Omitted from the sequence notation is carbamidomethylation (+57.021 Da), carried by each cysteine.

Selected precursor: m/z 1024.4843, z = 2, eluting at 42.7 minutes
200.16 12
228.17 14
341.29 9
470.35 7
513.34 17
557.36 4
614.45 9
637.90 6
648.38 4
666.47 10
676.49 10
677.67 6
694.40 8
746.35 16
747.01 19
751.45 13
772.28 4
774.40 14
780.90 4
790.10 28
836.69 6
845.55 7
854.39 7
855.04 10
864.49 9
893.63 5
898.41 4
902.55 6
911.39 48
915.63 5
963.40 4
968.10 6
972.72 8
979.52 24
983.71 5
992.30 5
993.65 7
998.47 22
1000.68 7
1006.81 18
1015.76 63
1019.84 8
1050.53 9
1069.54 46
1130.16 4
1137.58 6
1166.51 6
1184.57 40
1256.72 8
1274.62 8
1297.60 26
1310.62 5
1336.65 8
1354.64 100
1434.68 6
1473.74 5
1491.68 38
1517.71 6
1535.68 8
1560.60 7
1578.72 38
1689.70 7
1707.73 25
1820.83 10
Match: NILESHGLDASHCTPSGPR
How sure: near certain
Modified residues: only the fixed ones; Molecular formula: C84H134N28O30S; Monoisotopic mass: 2046.9541 Da; Explained intensity: 85%; Cleavages seen: 13 of 18; Protein match: Dihydrolipoamide acetyltransferase component of pyruvate dehydrogenase complex (PDHX, A0A6J0SUB9); Position in protein: 184-202; Taxon: Pogona vitticeps; Measured neutral mass: 2046.954 Da
Marked peaks:
200.16 → a2
228.17 → b2
341.29 → b3
470.35 → b4
513.34 → y5
557.36 → b5
614.45 → y6
637.90 → b12++
666.47 → a6
676.49 → b6-H2O
677.67 → b6-H2O 13C
694.40 → b6
746.35 → y14++
751.45 → b7
774.40 → y7
780.90 → y15-H2O++
790.10 → y15++
845.55 → y16-H2O++
854.39 → y16++
864.49 → b8
911.39 → y8
979.52 → b9
998.47 → y9
1015.76 → parent-H2O++
1050.53 → b10
1069.54 → y10
1137.58 → b11
1166.51 → y11-H2O
1184.57 → y11
1256.72 → b12-H2O
1274.62 → b12
1297.60 → y12
1336.65 → y13-H2O
1354.64 → y13
1434.68 → b13
1473.74 → y14-H2O
1491.68 → y14
1517.71 → b14-H2O
1535.68 → b14
1560.60 → y15-H2O
1578.72 → y15
1689.70 → y16-H2O
1707.73 → y16
1820.83 → y17

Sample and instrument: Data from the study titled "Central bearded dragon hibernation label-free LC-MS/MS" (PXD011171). The biological material was derived from Pogona vitticeps. Cleaved with trypsin. The mass spectrometer used for acquisition was Orbitrap Fusion Lumos. Fragment tolerance: 0.5 m/z.